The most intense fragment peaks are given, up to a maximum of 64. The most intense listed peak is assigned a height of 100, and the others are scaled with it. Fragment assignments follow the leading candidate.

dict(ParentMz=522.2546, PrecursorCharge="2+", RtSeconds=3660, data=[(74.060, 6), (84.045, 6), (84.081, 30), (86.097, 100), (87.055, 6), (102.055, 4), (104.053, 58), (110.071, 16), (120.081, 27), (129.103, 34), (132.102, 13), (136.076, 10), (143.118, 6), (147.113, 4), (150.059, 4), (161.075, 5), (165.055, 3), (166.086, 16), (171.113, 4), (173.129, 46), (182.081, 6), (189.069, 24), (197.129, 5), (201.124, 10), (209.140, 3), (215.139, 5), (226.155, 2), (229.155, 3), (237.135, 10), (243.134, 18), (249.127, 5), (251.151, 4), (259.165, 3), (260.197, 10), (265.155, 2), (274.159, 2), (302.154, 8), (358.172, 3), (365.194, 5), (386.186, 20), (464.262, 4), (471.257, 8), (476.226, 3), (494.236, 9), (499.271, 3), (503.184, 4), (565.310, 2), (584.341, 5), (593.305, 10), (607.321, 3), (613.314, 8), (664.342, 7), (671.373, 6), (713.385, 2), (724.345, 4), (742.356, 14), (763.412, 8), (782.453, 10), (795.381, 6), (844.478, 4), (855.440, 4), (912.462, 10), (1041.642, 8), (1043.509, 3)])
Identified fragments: 150.059: y1 +M; 249.127: y2 +V; 386.186: y3 +H; 499.271: y4 +I; 613.314: y5 +N; 742.356: y6 +E; 855.440: y7 +I; 912.462: y8 +G; 189.069: b2 +MG; 302.154: b3 +I; 795.381: b7; 724.345: y6-H2O; 161.075: a2; 274.159: a3; 1043.509: precursor; 143.118: internal-GI-CO; 171.113: internal-GI; 209.140: internal-HV-CO; 215.139: internal-IE-CO; 237.135: internal-HV; 243.134: internal-IE; 251.151: internal-IH; 365.194: internal-NIH; 464.262: internal-NIHV; 494.236: internal-ENIH; 84.045: E-H2O immonium; 86.097: L/I immonium; 87.055: N immonium; 102.055: E immonium; 104.053: M immonium; 110.071: H immonium
Top candidate: MGIENIHVM 99%
Molecular formula: C44H74N12O13S2
Theoretical neutral mass: 1042.4940 Da
Backbone bonds with an ion: 8 of 8
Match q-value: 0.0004
Protein's organism: Homo sapiens
Measured neutral mass: 1042.495 Da
Residues whose order the peaks leave open: none

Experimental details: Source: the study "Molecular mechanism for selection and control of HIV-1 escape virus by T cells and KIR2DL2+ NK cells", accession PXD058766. Species in the dataset: Homo sapiens and Human immunodeficiency virus 1. Sample conditions: strain: CD4.221-C*12:02; material: B lymphoblastoid cells; treatment: HIV-1 NL4-3 PolV472A infection; genotype: virus Pol V472A mutant; time: 3 days post infection; extract: HLA class I peptides (W6/32 immunoprecipitation); fraction: even fraction pool. The peptides were analyzed without enzymatic digestion. MS instrument: Q Exactive HF.